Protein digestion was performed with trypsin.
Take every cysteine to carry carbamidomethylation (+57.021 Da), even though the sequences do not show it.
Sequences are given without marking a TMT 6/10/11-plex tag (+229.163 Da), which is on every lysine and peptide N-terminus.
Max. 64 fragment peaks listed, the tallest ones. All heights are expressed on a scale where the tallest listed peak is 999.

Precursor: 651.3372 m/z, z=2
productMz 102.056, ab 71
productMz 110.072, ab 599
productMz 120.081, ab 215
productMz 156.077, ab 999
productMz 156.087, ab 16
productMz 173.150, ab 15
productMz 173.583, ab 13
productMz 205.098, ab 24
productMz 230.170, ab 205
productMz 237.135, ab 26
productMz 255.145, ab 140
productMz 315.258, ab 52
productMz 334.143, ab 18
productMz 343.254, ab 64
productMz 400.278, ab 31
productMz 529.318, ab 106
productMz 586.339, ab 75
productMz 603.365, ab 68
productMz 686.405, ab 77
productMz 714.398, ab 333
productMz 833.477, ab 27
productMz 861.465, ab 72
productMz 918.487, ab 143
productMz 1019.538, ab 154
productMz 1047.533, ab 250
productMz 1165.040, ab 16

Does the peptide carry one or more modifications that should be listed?
The answer is no.

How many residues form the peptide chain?
10 residues long.

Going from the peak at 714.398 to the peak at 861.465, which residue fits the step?
The interval measures 147.067 and matches phenylalanine (F), residue mass 147.068.

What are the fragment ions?
156.077 y1; 110.072 Imm-H; 714.398 b5; 1047.533 b8; 120.081 Imm-F; 230.170 cleaved tag; 1019.538 a8; 918.487 b7; 255.145 y2; 529.318 b3; 686.405 a5; 586.339 b4; 861.465 b6; 102.056 Imm-E; 343.254 b1; 315.258 a1; 400.278 b2; 833.477 a6; 237.135 y2-18; 205.098 internal FG

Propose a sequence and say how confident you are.
LGEGQFGEVH, probability 0.99

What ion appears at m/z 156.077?
It is y1 at m/z 156.077: the last residue (H), charge 1+.

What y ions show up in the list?
y1 and y2.

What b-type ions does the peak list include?
b1, b2, b3, b4, b5, b6, b7 and b8.

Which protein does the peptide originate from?
Epithelial discoidin domain-containing receptor 1 (DDR1, Q08345), residues 616 to 625 (not unique: other genes encoding it, 1).